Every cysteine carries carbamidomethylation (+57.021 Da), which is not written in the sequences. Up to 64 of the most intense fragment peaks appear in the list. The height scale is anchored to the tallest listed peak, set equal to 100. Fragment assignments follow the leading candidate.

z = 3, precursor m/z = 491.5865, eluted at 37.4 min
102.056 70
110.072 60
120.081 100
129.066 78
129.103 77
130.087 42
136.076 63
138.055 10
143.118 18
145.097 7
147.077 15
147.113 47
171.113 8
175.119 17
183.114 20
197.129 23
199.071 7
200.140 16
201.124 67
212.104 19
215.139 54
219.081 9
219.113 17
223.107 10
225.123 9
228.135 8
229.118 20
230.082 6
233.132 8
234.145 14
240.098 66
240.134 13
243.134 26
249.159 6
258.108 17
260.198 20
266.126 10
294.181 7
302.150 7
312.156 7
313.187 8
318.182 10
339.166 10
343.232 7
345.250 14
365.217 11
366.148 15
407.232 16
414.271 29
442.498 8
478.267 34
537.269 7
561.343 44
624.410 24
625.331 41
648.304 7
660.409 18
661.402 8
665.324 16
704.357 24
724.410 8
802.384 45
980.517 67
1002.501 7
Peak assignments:
mz,ion
147.113,y1 +K
294.181,y2 +F
537.269,y4 +EN
665.324,y5 +Q
802.384,y6 +H
1002.501,y8 +SL
229.118,b2 +VE
129.103,y1-18
130.087,y1-17
648.304,y5-17
201.124,a2
102.056,imm E
110.072,imm H
120.081,imm F
Proposed sequence: VELESLHQENFK
Estimated confidence: confident
Precursor error: +4.7 ppm
Explained intensity: 36%
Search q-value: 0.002
Observed mass: 1471.738 Da

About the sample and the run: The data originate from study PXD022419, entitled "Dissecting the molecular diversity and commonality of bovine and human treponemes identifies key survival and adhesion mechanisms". Enzyme: trypsin. Measurements were performed with Q Exactive as the instrument.